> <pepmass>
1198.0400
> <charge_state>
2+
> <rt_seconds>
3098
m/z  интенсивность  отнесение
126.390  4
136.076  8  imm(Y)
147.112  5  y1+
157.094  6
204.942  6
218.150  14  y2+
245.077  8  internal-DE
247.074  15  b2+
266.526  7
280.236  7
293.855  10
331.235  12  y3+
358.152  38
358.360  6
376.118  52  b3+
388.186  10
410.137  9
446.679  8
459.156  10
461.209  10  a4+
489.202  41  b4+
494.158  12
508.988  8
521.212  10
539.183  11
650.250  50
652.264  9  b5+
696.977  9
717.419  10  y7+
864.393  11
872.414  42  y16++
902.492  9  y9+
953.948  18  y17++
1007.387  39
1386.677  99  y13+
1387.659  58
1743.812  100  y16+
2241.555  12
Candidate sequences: {"MDELYPMEPEEEANGSEILAK": "almost certain, 99%"}
Modifications: none
Elemental formula: C102H159N23O39S2
Bond coverage: 10 of 20
Measured neutral mass: 2394.065 Da

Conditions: Sample origin: Homo sapiens. Digestion protease: trypsin. Ion dissociation was performed by HCD.